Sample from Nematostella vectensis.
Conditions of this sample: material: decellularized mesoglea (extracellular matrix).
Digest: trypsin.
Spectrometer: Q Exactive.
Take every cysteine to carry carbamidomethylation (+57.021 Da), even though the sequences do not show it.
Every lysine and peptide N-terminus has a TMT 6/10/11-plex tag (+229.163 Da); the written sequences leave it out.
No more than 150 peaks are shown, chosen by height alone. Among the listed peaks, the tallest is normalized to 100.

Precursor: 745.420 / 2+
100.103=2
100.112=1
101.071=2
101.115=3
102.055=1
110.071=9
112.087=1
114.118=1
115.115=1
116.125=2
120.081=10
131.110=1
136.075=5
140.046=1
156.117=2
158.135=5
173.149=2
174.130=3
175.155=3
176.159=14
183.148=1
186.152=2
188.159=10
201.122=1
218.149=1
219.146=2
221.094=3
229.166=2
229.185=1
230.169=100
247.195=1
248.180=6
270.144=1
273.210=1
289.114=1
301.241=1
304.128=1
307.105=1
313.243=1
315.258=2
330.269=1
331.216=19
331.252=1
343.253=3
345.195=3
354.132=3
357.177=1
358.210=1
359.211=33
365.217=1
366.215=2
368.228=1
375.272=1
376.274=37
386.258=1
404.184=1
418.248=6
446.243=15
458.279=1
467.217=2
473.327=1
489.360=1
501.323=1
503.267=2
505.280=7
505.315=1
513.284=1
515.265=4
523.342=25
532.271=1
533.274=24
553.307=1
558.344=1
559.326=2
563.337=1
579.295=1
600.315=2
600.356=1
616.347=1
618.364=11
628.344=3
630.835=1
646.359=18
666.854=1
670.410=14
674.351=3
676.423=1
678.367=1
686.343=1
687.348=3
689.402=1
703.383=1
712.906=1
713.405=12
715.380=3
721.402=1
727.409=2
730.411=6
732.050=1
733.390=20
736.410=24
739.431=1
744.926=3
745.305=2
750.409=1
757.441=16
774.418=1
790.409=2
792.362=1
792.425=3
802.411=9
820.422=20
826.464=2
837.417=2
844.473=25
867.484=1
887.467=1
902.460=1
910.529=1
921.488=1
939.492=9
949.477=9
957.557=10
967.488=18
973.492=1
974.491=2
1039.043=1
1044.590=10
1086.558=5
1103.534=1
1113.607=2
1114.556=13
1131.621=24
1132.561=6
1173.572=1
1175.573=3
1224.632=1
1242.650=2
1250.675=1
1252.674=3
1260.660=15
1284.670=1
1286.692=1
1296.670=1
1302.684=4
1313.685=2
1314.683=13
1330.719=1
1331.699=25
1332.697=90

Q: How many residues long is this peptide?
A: 9 amino acid residues.

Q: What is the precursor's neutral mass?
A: From (m/z − 1.00728) × 2 we get 1488.825 Da.

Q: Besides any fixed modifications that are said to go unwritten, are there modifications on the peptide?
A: No, nothing to report.

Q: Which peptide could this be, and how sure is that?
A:
- ESSLSSFFK | 99%

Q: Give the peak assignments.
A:
376.274 → y1
523.342 → y2
670.410 → y3
757.441 → y4
844.473 → y5
957.557 → y6
1044.590 → y7
1131.621 → y8
359.211 → b1
446.243 → b2
533.274 → b3
646.359 → b4
733.390 → b5
820.422 → b6
967.488 → b7
1114.556 → b8
739.431 → y4-H2O
826.464 → y5-H2O
1113.607 → y8-H2O
515.265 → b3-H2O
628.344 → b4-H2O
715.380 → b5-H2O
802.411 → b6-H2O
949.477 → b7-H2O
331.216 → a1
418.248 → a2
505.280 → a3
618.364 → a4
792.425 → a6
939.492 → a7
1086.558 → a8
736.410 → prec-H2O++
201.122 → int. SL
102.055 → imm E
120.081 → imm F
230.169 → whole tag

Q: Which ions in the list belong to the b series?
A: b1, b2, b3, b4, b5, b6, b7 and b8.

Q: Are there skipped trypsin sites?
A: Missed cleavages: none.

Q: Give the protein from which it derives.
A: folate gamma-glutamyl hydrolase (NEMVEDRAFT_v1g182128, A7RUK5), residues 211 to 219.

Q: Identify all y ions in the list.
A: y1, y2, y3, y4, y5, y6, y7 and y8.